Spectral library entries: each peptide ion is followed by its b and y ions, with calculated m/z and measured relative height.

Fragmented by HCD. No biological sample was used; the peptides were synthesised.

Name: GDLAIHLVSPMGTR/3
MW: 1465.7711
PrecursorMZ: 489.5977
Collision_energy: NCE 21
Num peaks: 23
173.056 19 b(2)
281.144 91 y(5)(2+)
286.140 18 b(3)
324.660 39 y(6)(2+)
333.188 20 y(3)
357.177 9 b(4)
410.240 8 b(8)(2+)
453.756 9 b(9)(2+)
464.229 16 y(4)
470.261 2 b(5)
499.266 25 y(9)(2+)
502.282 6 b(10)(2+)
555.808 49 y(10)(2+)
561.281 56 y(5)
567.802 1 b(11)(2+)
591.327 100 y(11)(2+)
607.320 4 b(6)
647.869 85 y(12)(2+)
720.404 10 b(7)
747.382 10 y(7)
819.472 15 b(8)
860.466 8 y(8)
906.504 16 b(9)

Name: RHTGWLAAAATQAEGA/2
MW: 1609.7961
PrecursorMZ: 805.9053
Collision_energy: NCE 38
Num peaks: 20
147.076 14 y(2)
276.119 3 y(3)
294.167 7 b(2)
347.156 3 y(4)
395.215 2 b(3)
447.241 100 b(8)(2+)
452.236 7 b(4)
482.759 50 b(9)(2+)
518.278 10 b(10)(2+)
568.802 9 b(11)(2+)
638.316 20 b(5)
668.349 2 b(13)(2+)
751.400 23 b(6)
822.437 26 b(7)
893.474 33 b(8)
964.511 31 b(9)
1035.548 22 b(10)
1136.596 11 b(11)
1264.655 6 b(12)
1335.692 2 b(13)

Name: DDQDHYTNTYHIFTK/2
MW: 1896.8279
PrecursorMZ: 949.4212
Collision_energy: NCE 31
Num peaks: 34
147.113 18 y(1)
231.061 3 b(2)
248.160 27 y(2)
359.120 4 b(3)
395.229 69 y(3)
474.147 7 b(4)
508.313 28 y(4)
545.707 6 b(9)(2+)
611.206 41 b(5)
644.322 2 y(10)(2+)
645.372 20 y(5)
695.768 100 b(11)(2+)
712.852 21 y(11)(2+)
752.310 34 b(12)(2+)
770.365 7 y(12)(2+)
774.269 25 b(6)
808.435 9 y(6)
825.845 19 b(13)(2+)
834.394 6 y(13)(2+)
875.317 12 b(7)
876.368 4 b(14)(2+)
891.908 9 y(14)(2+)
909.483 6 y(7)
989.360 11 b(8)
1023.526 11 y(8)
1090.407 20 b(9)
1124.573 35 y(9)
1253.471 49 b(10)
1287.637 30 y(10)
1390.529 29 b(11)
1424.696 8 y(11)
1503.614 12 b(12)
1539.723 3 y(12)
1650.682 3 b(13)

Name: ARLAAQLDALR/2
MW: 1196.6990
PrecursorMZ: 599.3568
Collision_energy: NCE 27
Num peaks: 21
175.119 30 y(1)
228.146 13 b(2)
341.230 4 b(3)
359.240 100 y(3)
412.267 2 b(4)
420.240 5 b(8)(2+)
455.759 5 b(9)(2+)
474.267 5 y(4)
485.788 3 y(9)(2+)
512.301 2 b(10)(2+)
563.838 4 y(10)(2+)
587.351 6 y(5)
611.362 5 b(6)
715.410 7 y(6)
724.446 5 b(7)
786.447 12 y(7)
839.473 97 b(8)
857.484 12 y(8)
910.510 15 b(9)
970.568 30 y(9)
1023.595 26 b(10)

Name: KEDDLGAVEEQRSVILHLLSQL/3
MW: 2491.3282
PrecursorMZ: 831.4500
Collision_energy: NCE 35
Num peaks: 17
132.102 30 y(1)
258.145 19 b(2)
260.160 15 y(2)
347.193 17 y(3)
373.172 13 b(3)
488.199 13 b(4)
601.283 9 b(5)
710.420 11 y(6)
729.341 13 b(7)
778.881 22 b(14)(2+)
828.410 7 b(8)
835.423 61 b(15)(2+)
891.965 100 b(16)(2+)
960.495 39 b(17)(2+)
1017.037 13 b(18)(2+)
1073.579 7 b(19)(2+)
1182.624 9 y(21)(2+)

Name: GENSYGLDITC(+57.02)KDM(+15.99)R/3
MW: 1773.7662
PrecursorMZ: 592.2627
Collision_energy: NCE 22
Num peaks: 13
187.071 27 b(2)
301.114 7 b(3)
322.154 2 y(2)
388.146 8 b(4)
413.681 3 y(6)(2+)
470.223 6 y(7)(2+)
527.736 8 y(8)(2+)
551.210 4 b(5)
584.278 9 y(9)(2+)
612.789 83 y(10)(2+)
694.321 61 y(11)(2+)
737.837 50 y(12)(2+)
794.858 100 y(13)(2+)

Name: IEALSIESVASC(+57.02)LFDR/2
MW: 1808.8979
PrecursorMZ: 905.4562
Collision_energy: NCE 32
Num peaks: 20
175.119 25 y(1)
243.134 57 b(2)
290.146 5 y(2)
314.171 91 b(3)
427.255 9 b(4)
437.214 9 y(3)
514.287 12 b(5)
550.298 6 y(4)
627.371 2 b(6)
710.329 14 y(5)
756.414 2 b(7)
797.361 35 y(6)
868.398 72 y(7)
967.467 25 y(8)
1054.499 64 y(9)
1183.541 100 y(10)
1296.625 44 y(11)
1383.657 77 y(12)
1496.741 13 y(13)
1567.778 14 y(14)

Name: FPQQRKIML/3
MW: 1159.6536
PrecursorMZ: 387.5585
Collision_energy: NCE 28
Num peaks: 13
132.102 18 y(1)
245.128 4 b(2)
263.142 9 y(2)
376.226 13 y(3)
393.224 4 b(6)(2+)
449.767 8 b(7)(2+)
458.773 11 y(7)(2+)
507.300 100 y(8)(2+)
515.287 4 b(8)(2+)
660.423 2 y(5)
785.442 5 b(6)
788.481 10 y(6)
916.540 9 y(7)

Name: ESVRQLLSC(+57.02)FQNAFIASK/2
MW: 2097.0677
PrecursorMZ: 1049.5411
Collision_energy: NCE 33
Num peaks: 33
147.113 13 y(1)
234.145 38 y(2)
305.182 54 y(3)
418.266 29 y(4)
472.251 9 b(4)
537.274 1 b(9)(2+)
565.334 23 y(5)
600.310 5 b(5)
636.372 10 y(6)
674.838 10 b(11)(2+)
713.394 15 b(6)
731.859 21 b(12)(2+)
750.414 7 y(7)
767.378 100 b(13)(2+)
826.478 42 b(7)
840.912 10 b(14)(2+)
878.473 3 y(8)
897.454 3 b(15)(2+)
913.510 16 b(8)
932.972 1 b(16)(2+)
985.020 3 y(17)(2+)
1025.542 1 y(9)
1073.541 14 b(9)
1185.572 3 y(10)
1220.609 12 b(10)
1272.604 9 y(11)
1348.668 12 b(11)
1385.688 3 y(12)
1462.711 8 b(12)
1533.748 11 b(13)
1680.816 8 b(14)
1793.900 4 b(15)
1864.937 3 b(16)

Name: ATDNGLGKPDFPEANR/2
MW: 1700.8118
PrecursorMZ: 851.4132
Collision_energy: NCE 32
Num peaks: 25
173.092 2 b(2)
175.119 5 y(1)
289.162 2 y(2)
360.199 9 y(3)
459.183 7 b(5)
473.225 3 y(8)(2+)
489.242 2 y(4)
565.783 2 y(10)(2+)
572.267 3 b(6)
586.294 19 y(5)
622.325 1 y(11)(2+)
629.289 2 b(7)
650.836 3 y(12)(2+)
707.857 7 y(13)(2+)
733.363 53 y(6)
757.384 3 b(8)
765.371 5 y(14)(2+)
815.895 2 y(15)(2+)
848.390 4 y(7)
945.442 100 y(8)
969.464 3 b(10)
1073.537 6 y(9)
1130.559 27 y(10)
1243.643 3 y(11)
1300.664 5 y(12)